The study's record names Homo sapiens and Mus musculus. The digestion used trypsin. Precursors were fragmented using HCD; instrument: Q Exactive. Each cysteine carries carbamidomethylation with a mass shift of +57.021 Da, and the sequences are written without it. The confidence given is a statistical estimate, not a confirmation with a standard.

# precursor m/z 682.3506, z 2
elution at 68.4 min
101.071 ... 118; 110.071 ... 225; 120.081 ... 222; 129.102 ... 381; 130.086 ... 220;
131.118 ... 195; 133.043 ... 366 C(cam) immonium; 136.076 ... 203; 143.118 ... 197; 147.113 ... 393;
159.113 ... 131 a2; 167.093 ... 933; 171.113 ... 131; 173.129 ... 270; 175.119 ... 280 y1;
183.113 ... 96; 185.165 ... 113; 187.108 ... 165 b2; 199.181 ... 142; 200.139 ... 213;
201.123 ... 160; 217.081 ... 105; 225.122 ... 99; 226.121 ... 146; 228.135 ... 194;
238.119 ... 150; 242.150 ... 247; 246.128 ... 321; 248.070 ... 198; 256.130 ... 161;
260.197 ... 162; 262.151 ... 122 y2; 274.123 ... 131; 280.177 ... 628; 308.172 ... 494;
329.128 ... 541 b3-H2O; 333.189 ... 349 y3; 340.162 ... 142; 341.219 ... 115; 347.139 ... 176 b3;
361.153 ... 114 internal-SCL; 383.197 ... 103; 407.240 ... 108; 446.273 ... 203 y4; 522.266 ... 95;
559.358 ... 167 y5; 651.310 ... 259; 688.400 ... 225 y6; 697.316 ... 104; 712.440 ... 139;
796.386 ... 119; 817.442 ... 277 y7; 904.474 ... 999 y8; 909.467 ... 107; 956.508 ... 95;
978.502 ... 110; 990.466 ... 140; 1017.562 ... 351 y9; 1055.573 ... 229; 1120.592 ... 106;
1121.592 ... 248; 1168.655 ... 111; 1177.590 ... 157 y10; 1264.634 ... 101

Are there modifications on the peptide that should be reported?
Modifications to report: none.

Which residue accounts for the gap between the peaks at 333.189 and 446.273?
Difference 113.084, in line with leucine or isoleucine (L/I) (residue mass 113.084).

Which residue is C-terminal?
Arginine (R).

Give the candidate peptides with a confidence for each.
VSCLSEELIASR
Reliability: confident, 99%

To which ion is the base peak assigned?
m/z 904.474 corresponds to y8, i.e. the last 8 residues (SEELIASR), charge 1+.